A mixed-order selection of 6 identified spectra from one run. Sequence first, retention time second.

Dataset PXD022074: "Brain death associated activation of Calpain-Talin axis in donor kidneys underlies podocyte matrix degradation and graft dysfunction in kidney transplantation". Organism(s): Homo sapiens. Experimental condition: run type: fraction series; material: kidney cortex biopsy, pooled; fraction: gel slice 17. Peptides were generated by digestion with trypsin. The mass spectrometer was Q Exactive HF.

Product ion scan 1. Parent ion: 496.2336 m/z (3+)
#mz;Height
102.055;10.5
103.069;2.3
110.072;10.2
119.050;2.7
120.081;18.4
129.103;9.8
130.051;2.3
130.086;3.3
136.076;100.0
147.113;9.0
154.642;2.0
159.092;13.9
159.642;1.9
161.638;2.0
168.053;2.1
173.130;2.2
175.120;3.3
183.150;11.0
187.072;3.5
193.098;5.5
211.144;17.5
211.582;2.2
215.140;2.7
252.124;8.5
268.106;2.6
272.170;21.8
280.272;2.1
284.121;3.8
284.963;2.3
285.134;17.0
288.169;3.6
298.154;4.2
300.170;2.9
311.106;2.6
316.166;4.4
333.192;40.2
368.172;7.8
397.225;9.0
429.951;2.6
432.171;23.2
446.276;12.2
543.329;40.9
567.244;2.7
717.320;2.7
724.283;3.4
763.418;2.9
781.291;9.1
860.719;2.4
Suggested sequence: FHM[+15.9949]YEGYPLWK (99%)
Peak annotations: [(102.055, "imm E"), (110.072, "imm H"), (120.081, "imm F"), (129.103, "y1-H2O"), (130.086, "y1-NH3"), (136.076, "imm Y"), (147.113, "y1"), (159.092, "imm W"), (183.150, "internal PL-CO"), (187.072, "internal EG"), (211.144, "internal PL"), (272.170, "y4++"), (285.134, "b2"), (300.170, "internal LW"), (311.106, "internal M[+15.9949]Y"), (316.166, "y2-NH3"), (333.192, "y2"), (368.172, "b3-CH4SO"), (397.225, "internal PLW"), (432.171, "b3"), (446.276, "y3"), (543.329, "y4"), (724.283, "b5"), (763.418, "y6"), (781.291, "b6")]
Elution time: 47.7 minutes

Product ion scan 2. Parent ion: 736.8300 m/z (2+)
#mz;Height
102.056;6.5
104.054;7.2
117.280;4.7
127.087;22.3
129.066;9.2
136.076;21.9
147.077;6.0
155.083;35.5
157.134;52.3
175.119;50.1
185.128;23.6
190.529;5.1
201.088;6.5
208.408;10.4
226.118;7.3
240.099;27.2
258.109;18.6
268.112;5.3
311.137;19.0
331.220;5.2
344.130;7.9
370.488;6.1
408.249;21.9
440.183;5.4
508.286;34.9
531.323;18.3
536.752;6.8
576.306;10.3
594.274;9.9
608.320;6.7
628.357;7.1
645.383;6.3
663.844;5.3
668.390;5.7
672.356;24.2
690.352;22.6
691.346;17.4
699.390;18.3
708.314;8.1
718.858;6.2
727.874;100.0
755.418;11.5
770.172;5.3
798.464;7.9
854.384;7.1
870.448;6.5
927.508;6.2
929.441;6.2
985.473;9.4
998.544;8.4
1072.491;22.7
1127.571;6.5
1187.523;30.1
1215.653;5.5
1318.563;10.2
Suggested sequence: GPMDSDDSHGSVLR (90%)
Peak annotations: [(104.054, "imm M"), (127.087, "a2"), (155.083, "b2"), (175.119, "y1"), (268.112, "b3-H2O"), (344.130, "internal PMD"), (531.323, "y5"), (536.752, "y10++"), (594.274, "y11++"), (668.390, "y6"), (708.314, "y13++"), (755.418, "y7"), (870.448, "y8"), (985.473, "y9"), (1072.491, "y10"), (1187.523, "y11"), (1318.563, "y12")]
Elution time: 31.2 minutes

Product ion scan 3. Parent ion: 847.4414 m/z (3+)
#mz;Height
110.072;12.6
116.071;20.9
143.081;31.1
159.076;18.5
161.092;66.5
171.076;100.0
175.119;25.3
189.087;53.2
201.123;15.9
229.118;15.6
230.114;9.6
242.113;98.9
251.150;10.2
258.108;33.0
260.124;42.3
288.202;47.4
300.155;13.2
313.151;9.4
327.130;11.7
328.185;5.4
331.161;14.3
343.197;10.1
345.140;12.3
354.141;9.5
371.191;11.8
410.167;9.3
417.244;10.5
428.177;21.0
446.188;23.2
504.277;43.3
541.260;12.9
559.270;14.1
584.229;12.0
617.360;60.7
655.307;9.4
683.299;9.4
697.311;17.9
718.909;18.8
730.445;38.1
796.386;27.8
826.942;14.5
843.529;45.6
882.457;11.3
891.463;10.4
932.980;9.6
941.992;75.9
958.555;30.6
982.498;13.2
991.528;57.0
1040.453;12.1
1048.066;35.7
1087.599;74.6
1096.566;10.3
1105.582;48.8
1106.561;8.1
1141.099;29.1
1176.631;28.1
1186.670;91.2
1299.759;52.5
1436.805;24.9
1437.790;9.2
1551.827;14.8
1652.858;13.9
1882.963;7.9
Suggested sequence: TSAADLVTETDHLVEDLIISELR (99%)
Peak annotations: [(110.072, "imm H"), (143.081, "internal AA"), (159.076, "internal SA"), (161.092, "a2"), (171.076, "b2-H2O"), (175.119, "y1"), (189.087, "b2"), (201.123, "internal VT"), (229.118, "internal DL"), (230.114, "internal SAA"), (242.113, "b3-H2O"), (251.150, "internal HL"), (258.108, "internal AAD"), (260.124, "b3"), (288.202, "y2"), (300.155, "internal ADL"), (313.151, "b4-H2O"), (328.185, "internal DLV"), (331.161, "b4"), (345.140, "internal SAAD"), (354.141, "internal TDH"), (371.191, "internal AADL"), (417.244, "y3"), (428.177, "b5-H2O"), (446.188, "b5"), (504.277, "y4"), (541.260, "b6-H2O"), (559.270, "b6"), (617.360, "y5"), (718.909, "y12++"), (730.445, "y6"), (826.942, "y14++"), (843.529, "y7"), (882.457, "y15-H2O++"), (891.463, "y15++"), (932.980, "y16-H2O++"), (941.992, "y16++"), (958.555, "y8"), (991.528, "y17++"), (1048.066, "y18++"), (1087.599, "y9"), (1096.566, "y19-H2O++"), (1105.582, "y19++"), (1141.099, "y20++"), (1186.670, "y10"), (1299.759, "y11"), (1436.805, "y12"), (1551.827, "y13"), (1882.963, "y16")]
Elution time: 79.1 minutes

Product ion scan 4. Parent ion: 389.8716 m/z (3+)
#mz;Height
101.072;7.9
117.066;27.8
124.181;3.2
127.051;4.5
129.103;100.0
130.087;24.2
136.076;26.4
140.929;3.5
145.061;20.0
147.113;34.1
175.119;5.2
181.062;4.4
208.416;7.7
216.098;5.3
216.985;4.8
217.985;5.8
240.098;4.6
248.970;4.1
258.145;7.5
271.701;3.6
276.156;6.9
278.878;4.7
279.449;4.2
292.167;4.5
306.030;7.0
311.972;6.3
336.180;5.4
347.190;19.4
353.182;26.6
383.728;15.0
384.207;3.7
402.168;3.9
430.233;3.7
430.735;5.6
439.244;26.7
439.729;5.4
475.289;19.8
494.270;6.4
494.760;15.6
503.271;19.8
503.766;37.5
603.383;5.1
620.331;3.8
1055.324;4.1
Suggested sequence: GSQEYKKAEK (99%)
Peak annotations: [(101.072, "imm Q"), (117.066, "a2"), (127.051, "b2-H2O"), (129.103, "y1-H2O"), (130.087, "y1-NH3"), (136.076, "imm Y"), (145.061, "b2"), (147.113, "y1"), (216.098, "internal SQ"), (258.145, "y2-H2O"), (276.156, "y2"), (292.167, "internal YK"), (347.190, "y3"), (383.728, "y6++"), (402.168, "b4"), (439.244, "y7-H2O++"), (439.729, "y7-NH3++"), (475.289, "y4"), (503.271, "y8-H2O++"), (503.766, "y8-NH3++"), (603.383, "y5")]
Elution time: 17.9 minutes

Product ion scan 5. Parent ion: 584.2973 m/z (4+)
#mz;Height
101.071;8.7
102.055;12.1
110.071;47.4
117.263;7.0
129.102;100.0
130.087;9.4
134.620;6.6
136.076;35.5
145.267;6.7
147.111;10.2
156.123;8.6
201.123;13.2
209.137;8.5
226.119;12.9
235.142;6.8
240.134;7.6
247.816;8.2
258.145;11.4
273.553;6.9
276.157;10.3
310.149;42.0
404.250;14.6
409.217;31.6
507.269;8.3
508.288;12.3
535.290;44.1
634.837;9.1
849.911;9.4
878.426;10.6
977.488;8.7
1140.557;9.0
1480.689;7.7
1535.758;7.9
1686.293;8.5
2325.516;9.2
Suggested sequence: ATHVVQSEVDKYVDDIMKEK (99%)
Peak annotations: [(101.071, "imm Q"), (102.055, "imm E"), (110.071, "imm H"), (129.102, "y1-H2O"), (130.087, "y1-NH3"), (136.076, "imm Y"), (147.111, "y1"), (258.145, "y2-H2O"), (276.157, "y2"), (310.149, "b3"), (404.250, "y3"), (409.217, "b4"), (508.288, "b5"), (535.290, "y4"), (634.837, "y10++"), (849.911, "y14++"), (878.426, "y7"), (977.488, "y8"), (1140.557, "y9")]
Elution time: 54.0 minutes

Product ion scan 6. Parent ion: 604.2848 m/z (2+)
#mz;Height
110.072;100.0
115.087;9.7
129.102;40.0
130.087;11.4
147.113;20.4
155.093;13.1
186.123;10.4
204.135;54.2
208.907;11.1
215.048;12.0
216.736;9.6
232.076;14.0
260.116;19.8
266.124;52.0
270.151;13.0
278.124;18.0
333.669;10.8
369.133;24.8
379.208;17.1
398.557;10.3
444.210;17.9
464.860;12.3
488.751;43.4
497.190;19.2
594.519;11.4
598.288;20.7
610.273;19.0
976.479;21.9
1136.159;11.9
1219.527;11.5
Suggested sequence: AC[+57.0215]HQLHQEGK (99%)
Peak annotations: [(110.072, "imm H"), (129.102, "y1-H2O"), (130.087, "y1-NH3"), (147.113, "y1"), (186.123, "y2-H2O"), (204.135, "y2"), (232.076, "b2"), (266.124, "internal HQ"), (369.133, "b3"), (379.208, "internal HQL"), (444.210, "y4-NH3"), (488.751, "y8++"), (497.190, "b4"), (598.288, "y5"), (610.273, "b5"), (976.479, "y8")]
Elution time: 18.1 minutes